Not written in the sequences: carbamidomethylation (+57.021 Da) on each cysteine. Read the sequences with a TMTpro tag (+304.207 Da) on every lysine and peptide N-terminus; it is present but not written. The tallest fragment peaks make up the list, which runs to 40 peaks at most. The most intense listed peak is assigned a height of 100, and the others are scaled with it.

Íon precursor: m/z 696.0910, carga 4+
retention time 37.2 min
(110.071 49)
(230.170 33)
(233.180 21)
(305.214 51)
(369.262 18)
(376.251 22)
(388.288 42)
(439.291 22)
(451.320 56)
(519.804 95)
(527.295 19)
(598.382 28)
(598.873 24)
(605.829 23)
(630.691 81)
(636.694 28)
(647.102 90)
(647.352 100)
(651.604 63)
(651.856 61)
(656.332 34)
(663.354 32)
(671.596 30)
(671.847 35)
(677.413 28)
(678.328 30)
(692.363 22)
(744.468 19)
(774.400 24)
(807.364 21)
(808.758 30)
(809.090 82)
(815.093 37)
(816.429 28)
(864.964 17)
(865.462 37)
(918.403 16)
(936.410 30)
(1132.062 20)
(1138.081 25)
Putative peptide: KAS[Phospho]GS[Phospho]ENEGDYNPGRK
Reliability: fairly high
Also possible: none found
PTMs: phosphorylation on S3 and phosphorylation on S5; Precursor mass error: -0.2 ppm; Intensity explained: 23%; Bond coverage: 4 of 15; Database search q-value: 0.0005; From protein: DNA topoisomerase 2-beta (TOP2B, Q02880); Residues whose order the peaks leave open: A2-E8, G9-D10, Y11-R15
Labelled peaks: 305.214: tag ion | 369.262: b1++ | 439.291: b3-H3PO4++ | 451.320: y1 | 519.804: y6++ | 605.829: y8++ | 671.596: p-H3PO4++++ | 671.847: p-H3PO4++++ isotope | 744.468: y4-NH3

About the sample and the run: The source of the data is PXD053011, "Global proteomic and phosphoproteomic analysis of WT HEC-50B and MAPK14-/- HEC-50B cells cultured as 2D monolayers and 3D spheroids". This one is from Homo sapiens. Conditions of this sample: strain: HEC-50B; material: cells; time: 12 days culture; extract: phosphopeptides (Fe-NTA enrichment); mixed conditions: wild type and MAPK14 knockout, 2D monolayer and 3D spheroid; fraction: 1. Peptides were generated by digestion with trypsin. Measured on Orbitrap Exploris 480 (HCD).